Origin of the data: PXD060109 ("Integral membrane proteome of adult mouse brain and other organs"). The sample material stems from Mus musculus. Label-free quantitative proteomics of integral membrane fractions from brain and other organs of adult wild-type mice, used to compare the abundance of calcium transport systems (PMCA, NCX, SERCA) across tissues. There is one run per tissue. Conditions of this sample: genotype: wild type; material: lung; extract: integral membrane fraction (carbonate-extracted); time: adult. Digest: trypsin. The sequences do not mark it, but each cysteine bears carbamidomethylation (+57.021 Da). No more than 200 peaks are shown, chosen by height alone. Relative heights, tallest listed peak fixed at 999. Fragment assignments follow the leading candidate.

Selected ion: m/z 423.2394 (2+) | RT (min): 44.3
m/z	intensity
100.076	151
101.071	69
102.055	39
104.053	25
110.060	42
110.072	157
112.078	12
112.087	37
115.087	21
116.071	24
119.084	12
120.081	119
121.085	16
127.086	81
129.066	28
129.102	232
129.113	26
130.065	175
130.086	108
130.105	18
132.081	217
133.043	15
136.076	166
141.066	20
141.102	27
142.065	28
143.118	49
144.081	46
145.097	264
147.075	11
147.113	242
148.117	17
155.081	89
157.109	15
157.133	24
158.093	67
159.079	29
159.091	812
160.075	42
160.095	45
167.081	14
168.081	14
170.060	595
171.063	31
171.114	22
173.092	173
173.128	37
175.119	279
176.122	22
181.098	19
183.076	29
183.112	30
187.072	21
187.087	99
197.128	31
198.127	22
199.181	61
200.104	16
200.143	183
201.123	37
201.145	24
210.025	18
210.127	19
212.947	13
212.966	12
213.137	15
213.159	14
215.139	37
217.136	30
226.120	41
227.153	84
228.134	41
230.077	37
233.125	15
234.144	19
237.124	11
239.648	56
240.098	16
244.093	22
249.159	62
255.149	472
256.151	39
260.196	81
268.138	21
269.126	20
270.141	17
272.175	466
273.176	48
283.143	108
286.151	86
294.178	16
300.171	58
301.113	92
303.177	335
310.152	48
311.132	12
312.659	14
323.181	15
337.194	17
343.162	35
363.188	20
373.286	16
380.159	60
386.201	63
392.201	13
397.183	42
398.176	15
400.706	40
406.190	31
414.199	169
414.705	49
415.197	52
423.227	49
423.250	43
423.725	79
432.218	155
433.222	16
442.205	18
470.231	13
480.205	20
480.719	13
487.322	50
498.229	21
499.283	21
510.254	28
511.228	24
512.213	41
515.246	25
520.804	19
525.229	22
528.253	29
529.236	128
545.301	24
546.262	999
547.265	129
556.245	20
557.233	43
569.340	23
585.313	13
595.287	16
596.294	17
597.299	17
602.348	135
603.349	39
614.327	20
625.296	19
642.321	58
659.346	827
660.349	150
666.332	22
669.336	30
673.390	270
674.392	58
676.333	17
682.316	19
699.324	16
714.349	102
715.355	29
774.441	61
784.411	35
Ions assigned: 129.102: y1-H2O, 130.086: y1-NH3, 145.097: a2, 147.113: y1, 148.117: y1 iso1, 155.081: b2-H2O, 173.092: b2, 226.120: b3-H2O, 260.196: y2, 337.194: y6 2+, 373.286: y3, 487.322: y4, 585.313: y5-NH3, 602.348: y5, 603.349: y5 iso1, 673.390: y6, 674.392: y6 iso1, 774.441: y7
Shortlist:
1. ATADNLIK | 90%
PTMs: none
Calculated mass: 844.4654 Da
Precursor mass error: -1.4 ppm
Explained intensity: 15%
Bonds covered: 7 of 7
Protein: Enoyl-CoA delta isomerase 1, mitochondrial (Eci1, P42125)
Organism: Mus musculus
Measured neutral mass: 844.464 Da
Residues the ladder does not order: none